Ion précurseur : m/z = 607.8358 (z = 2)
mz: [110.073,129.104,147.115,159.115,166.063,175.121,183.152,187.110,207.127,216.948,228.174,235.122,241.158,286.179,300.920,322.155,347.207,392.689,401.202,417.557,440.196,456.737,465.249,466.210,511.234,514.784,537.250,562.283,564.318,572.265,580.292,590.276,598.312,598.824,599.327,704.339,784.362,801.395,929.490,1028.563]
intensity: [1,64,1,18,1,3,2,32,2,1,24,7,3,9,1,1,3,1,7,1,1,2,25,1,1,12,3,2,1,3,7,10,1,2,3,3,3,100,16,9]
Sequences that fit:
* SVVKPNNEATR	very high
Modifications: none; Formula: C50H87N17O18; Share of listed intensity explained: 70%; Protein match: Large ribosomal subunit protein uL30 (rpmD, A0AB35G0S4); Protein positions: 34-44; Organism: Leuconostoc gelidum; Observed mass: 1213.657 Da; Cleavage: one end was not made by the enzyme; Stretches of unproven order: N6-E8, A9-T10
Peak assignments: a2+ = 159.12, y1+ = 175.12, b2+ = 187.11, int(VK) = 228.17, b3+ = 286.18, y3+ = 347.21, y7-NH3++ = 392.69, y7++ = 401.20, y8-NH3++ = 456.74, y8++ = 465.25, y9++ = 514.78, y10++ = 564.32, parent-H2O++ = 598.82, parent-NH3++ = 599.33, y6+ = 704.34, y7-NH3+ = 784.36, y7+ = 801.40, y8+ = 929.49, y9+ = 1028.56

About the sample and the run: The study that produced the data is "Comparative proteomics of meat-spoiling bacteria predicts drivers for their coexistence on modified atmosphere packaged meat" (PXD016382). Sample conditions: material: bacterial cells; medium: meat simulation medium; time: exponential growth phase. The digesting enzyme was trypsin. MS2 spectra: HCD, acquired on Q Exactive HF-X.